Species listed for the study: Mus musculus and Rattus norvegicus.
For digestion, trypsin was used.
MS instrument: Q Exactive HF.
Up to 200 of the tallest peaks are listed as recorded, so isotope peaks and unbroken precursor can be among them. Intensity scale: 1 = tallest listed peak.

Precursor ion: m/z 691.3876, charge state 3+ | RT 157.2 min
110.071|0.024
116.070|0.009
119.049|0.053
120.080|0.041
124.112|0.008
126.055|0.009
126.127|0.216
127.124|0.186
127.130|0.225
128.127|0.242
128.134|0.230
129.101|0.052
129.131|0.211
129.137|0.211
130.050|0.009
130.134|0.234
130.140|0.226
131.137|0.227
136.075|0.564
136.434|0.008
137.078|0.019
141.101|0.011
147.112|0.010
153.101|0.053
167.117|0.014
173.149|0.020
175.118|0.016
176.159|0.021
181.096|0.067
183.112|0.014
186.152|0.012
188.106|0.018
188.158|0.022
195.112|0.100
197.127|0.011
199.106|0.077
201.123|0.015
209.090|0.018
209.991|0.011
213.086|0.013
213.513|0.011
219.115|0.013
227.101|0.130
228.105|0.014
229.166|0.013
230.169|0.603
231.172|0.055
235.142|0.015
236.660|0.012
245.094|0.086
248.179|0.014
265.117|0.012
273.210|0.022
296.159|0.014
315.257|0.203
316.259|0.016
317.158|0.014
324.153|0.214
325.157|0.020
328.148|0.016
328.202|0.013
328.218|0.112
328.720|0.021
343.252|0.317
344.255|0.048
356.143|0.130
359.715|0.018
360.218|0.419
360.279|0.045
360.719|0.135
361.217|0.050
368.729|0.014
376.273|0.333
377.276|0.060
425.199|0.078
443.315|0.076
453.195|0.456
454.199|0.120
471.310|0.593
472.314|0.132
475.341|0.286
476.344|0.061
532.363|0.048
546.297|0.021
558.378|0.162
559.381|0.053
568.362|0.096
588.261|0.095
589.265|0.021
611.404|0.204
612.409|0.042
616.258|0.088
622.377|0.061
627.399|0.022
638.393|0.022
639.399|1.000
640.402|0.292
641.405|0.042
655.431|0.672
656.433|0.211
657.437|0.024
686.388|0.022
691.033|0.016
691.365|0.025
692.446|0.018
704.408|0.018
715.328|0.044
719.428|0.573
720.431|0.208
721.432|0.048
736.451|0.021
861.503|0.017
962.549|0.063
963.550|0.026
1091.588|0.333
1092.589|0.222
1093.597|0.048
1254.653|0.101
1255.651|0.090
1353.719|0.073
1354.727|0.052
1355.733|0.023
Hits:
* (+229.16)-IQPAPPEEYVPM(+15.99)VK(+229.16) (confident)
PTMs: a TMT 6/10/11-plex tag on the N-terminus, oxidation on M12 and a TMT 6/10/11-plex tag on K14; Chemical formula: C90[13C]8H156N18[15N]2O26S; Calculated monoisotopic mass: 2071.1429 Da; Precursor mass error: -1.0 ppm; Explained intensity: 91%; Neutral mass: 2071.141 Da; Order not shown by the fragments: P6-E7
Fragment annotation: 639.399 -> b4, 655.431 -> y4-CH4SO, 230.169 -> whole tag, 471.310 -> b2, 719.428 -> y4, 136.075 -> imm. Y, 453.195 -> int(PPEE), 360.218 -> y4++, 376.273 -> y1, 1091.588 -> b8, 343.252 -> b1, 640.402 -> b4 isotope, 475.341 -> y2, 128.127 -> reporter ion, 130.134 -> reporter ion, 128.134 -> reporter ion, 131.137 -> reporter ion, 130.140 -> reporter ion, 127.130 -> reporter ion, 1092.589 -> b8 isotope, 126.127 -> reporter ion, 324.153 -> int(PPE), 129.131 -> reporter ion, 129.137 -> reporter ion, 656.433 -> y4-CH4SO isotope, 720.431 -> y4 isotope, 611.404 -> a4, 315.257 -> a1, 127.124 -> reporter ion, 558.378 -> y3-CH4SO, 360.719 -> y4++ isotope, 472.314 -> b2 isotope, 227.101 -> int(PE), 356.143 -> int(PEE), 454.199 -> int(PPEE) isotope, 328.218 -> y4-CH4SO++, 1254.653 -> b9, 195.112 -> int(PP), 568.362 -> b3, 1255.651 -> b9 isotope, 616.258 -> int(PPEEY), 245.094 -> int(PM(+15.99)), 199.106 -> int(PE-CO), 443.315 -> a2, 1353.719 -> b10, 962.549 -> b7, 622.377 -> y3, 476.344 -> y2 isotope, 377.276 -> y1 isotope, 231.172 -> whole tag isotope, 559.381 -> y3-CH4SO isotope, 1354.727 -> b10 isotope, 361.217 -> y4++ 2nd isotope, 1093.597 -> b8 2nd isotope, 721.432 -> y4 2nd isotope, 344.255 -> b1 isotope, 715.328 -> int(PPEEYV), 641.405 -> b4 2nd isotope, 612.409 -> a4 isotope, 963.550 -> b7 isotope, 657.437 -> y4-CH4SO 2nd isotope, 1355.733 -> b10 2nd isotope, 736.451 -> b5, 328.720 -> y4-CH4SO++ isotope, 325.157 -> int(PPE) isotope, 137.078 -> imm. Y isotope, 209.090 -> int(PE-H2O), 316.259 -> a1 isotope, 167.117 -> int(PP-CO), 228.105 -> int(PE) isotope, 197.127 -> int(VP)